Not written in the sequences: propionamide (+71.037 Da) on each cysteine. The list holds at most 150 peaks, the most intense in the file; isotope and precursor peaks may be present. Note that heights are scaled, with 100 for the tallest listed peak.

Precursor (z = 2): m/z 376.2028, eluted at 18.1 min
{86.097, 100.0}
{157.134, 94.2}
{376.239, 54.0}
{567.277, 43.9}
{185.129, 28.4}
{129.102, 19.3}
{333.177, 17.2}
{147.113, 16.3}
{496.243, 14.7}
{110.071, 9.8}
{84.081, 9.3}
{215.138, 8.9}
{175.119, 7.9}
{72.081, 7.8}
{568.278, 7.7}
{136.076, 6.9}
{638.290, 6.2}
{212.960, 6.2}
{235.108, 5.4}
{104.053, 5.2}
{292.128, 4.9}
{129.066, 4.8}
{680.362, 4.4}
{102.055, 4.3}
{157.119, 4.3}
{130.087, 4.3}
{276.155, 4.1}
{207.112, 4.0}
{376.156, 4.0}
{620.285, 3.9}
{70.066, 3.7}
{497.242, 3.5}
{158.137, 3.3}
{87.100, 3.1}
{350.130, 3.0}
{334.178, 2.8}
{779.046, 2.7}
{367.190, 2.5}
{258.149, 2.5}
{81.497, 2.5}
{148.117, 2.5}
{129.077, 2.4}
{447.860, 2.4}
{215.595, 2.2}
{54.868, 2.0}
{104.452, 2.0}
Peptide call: ALAYGEK
How sure: almost certain, 99%
Theoretical neutral mass: 750.3912 Da | Precursor mass error: -0.2 ppm | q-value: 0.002 | Order not shown by the fragments: none
Ion assignments: 84.081 -> imm. K-NH3, 86.097 -> imm. L/I, 87.100 -> imm. L/I 13C, 102.055 -> imm. E, 129.102 -> y1-H2O, 130.087 -> y1-NH3, 136.076 -> imm. Y, 147.113 -> y1, 148.117 -> y1 13C, 157.134 -> a2, 158.137 -> a2 13C, 185.129 -> b2, 207.112 -> internal-AY-CO, 235.108 -> internal-AY, 258.149 -> y2-H2O, 276.155 -> y2, 292.128 -> internal-AYG, 333.177 -> y3, 334.178 -> y3 13C, 496.243 -> y4, 497.242 -> y4 13C, 567.277 -> y5, 568.278 -> y5 13C, 680.362 -> y6

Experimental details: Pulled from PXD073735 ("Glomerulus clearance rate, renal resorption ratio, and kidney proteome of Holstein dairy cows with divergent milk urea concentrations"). Sampled organism(s): Bos taurus. Sample conditions: strain: German Holstein; material: kidney cortex and medulla; medium: total mixed ration, 15% crude protein. Proteins were digested with trypsin. Analysis was carried out on Q Exactive HF.